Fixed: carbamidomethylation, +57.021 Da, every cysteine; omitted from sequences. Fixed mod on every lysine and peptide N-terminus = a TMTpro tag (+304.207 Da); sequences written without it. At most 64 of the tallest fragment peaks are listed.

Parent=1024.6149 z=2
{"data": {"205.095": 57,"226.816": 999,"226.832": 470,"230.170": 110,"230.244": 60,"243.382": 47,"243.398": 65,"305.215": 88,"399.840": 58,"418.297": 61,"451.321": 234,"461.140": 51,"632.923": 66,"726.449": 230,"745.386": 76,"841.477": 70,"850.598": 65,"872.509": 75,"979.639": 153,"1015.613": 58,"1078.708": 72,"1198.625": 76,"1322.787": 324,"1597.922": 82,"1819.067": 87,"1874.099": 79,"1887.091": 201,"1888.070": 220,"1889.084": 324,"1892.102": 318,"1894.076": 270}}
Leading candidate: LKEVEDQFK (firm)
Molecular formula: C75[13C]21H157N15[15N]6O26 | Monoisotopic mass: 2047.2135 Da | Precursor error: +0.8 ppm | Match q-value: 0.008 | Source protein: Ribonuclease Y 1 (rny1, Q6MNQ3) | Observed mass: 2047.215 Da | Order not shown by the fragments: Q7-F8
Fragment assignments: [(451.32, "y(1) +K"), (726.45, "y(3) +QF"), (841.48, "y(4) +D"), (1198.63, "y(7) +EVE"), (418.30, "b(1) +L"), (850.60, "b(2) +K"), (979.64, "b(3) +E"), (1078.71, "b(4) +V"), (1322.79, "b(6) +ED"), (1597.92, "b(8) +QF"), (1015.61, "p-H2O++"), (305.22, "whole tag")]

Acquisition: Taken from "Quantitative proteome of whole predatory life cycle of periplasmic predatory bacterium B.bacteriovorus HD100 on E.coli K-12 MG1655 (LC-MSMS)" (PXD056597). Taxon: Bdellovibrio bacteriovorus HD100. Recorded for this sample: strain: HD100 and K-12 MG1655; material: cell pellet; genotype: wild type; medium: Ca/HEPES buffer. Proteins were cut into peptides with trypsin. Instrument | Orbitrap Fusion Lumos.